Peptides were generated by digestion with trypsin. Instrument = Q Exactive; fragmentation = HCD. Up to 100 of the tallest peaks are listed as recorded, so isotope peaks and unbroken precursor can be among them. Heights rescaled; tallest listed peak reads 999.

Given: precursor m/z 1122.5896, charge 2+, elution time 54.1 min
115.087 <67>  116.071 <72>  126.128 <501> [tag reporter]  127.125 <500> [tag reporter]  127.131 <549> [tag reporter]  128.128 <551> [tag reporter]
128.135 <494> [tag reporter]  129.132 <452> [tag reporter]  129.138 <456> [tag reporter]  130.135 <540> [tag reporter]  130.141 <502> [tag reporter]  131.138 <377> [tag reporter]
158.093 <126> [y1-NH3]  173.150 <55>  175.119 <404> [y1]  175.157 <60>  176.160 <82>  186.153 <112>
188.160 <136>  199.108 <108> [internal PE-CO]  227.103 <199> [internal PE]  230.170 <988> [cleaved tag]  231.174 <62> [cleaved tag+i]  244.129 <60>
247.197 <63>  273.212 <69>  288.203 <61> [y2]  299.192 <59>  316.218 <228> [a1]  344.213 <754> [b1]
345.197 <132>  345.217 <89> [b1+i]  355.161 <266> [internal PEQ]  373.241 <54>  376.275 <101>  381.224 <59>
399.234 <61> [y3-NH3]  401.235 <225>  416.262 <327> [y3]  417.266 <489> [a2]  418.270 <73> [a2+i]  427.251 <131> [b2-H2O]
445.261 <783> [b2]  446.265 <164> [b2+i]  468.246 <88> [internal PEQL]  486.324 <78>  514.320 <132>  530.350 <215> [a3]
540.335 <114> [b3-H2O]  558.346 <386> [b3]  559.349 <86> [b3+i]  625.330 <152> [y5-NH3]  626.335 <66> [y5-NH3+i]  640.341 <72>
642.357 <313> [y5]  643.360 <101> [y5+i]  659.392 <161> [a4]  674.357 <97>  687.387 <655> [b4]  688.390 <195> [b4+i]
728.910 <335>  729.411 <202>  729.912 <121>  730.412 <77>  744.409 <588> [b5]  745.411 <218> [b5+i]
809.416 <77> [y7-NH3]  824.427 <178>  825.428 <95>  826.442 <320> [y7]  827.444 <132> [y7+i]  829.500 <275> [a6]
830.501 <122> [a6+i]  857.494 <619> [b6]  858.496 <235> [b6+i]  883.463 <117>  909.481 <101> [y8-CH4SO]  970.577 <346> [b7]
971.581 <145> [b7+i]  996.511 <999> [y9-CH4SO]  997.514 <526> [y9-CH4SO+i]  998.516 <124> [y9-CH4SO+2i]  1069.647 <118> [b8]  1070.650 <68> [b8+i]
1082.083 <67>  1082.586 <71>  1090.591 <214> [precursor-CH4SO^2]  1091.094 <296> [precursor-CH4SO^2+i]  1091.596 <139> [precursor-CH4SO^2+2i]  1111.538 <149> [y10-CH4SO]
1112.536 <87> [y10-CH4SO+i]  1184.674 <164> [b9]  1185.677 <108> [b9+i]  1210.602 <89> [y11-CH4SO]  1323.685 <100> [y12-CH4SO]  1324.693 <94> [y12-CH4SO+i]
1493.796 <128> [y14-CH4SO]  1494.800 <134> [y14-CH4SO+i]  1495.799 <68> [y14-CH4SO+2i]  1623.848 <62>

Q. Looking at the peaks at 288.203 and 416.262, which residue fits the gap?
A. Gap of 128.059 observed, consistent with residue mass 128.059 for glutamine (Q).

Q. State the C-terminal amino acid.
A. The residue is arginine (R).

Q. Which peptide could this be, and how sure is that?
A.
* [TMT6plex]-NTLEGLLVDSM[Oxidation]PSPEQLR: very high, 99%

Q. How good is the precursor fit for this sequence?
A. The calculated value is m/z 1122.5908, and the resulting error is -1.1 ppm.

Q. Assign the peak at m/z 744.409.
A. That peak, m/z 744.409, is b5: the first 5 residues (NTLEG), charge 1+.

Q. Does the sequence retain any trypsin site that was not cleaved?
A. There are none.